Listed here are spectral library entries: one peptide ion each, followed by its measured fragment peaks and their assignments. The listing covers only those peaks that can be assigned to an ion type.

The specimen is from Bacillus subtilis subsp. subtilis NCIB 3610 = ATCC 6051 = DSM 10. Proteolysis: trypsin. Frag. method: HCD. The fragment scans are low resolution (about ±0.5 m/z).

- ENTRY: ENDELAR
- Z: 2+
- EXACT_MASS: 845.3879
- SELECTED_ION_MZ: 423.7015
Ion m/z	Height	Annotation
718.18	0.09	y6 13C
717.20	0.16	y6
604.33	0.09	y5 13C
603.27	0.64	y5
488.24	0.37	y4
470.19	0.27	b4-H2O or y4-H2O
360.14	0.11	y3 13C
359.26	0.79	y3
341.22	0.31	y3-H2O
246.14	1.00	y2
244.10	0.06	b2
226.13	0.27	b2-H2O
216.17	0.06	a2
$$$$
Reliability: secure, 99%